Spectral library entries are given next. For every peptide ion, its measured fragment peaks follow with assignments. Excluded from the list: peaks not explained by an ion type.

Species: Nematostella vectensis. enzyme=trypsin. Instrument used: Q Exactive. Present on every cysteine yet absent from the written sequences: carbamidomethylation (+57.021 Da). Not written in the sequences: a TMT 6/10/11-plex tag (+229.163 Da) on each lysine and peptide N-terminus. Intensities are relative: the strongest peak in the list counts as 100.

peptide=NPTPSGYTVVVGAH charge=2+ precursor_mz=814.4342
[110.071, 36][imm. H] [136.075, 11][imm. Y]
[156.076, 100][y1] [171.148, 2][internal VV-CO]
[199.143, 2][internal VV] [201.122, 2][internal TV]
[209.102, 4][y2-H2O] [227.113, 16][y2]
[230.169, 18][cleaved tag] [256.164, 2][internal VVG]
[266.123, 3][y3-H2O] [284.134, 25][y3]
[316.216, 7][a1] [344.211, 25][b1]
[383.202, 16][y4] [405.175, 2][internal PSGY]
[441.264, 3][b2] [482.270, 5][y5]
[506.222, 2][internal PSGYT] [514.316, 5][a3]
[542.311, 29][b3] [605.290, 3][internal PSGYTV]
[726.394, 6][b5] [783.416, 13][b6]
[918.483, 4][a7] [946.479, 15][b7]
[1019.531, 2][a8] [1029.515, 27][b8-H2O]
[1047.526, 28][b8] [1118.599, 5][a9]
[1128.583, 12][b9-H2O] [1146.594, 18][b9]
[1217.668, 2][a10] [1245.661, 12][b10]
[1344.729, 4][b11] [1401.750, 5][b12]
[1472.787, 2][b13]
Estimated confidence: 99%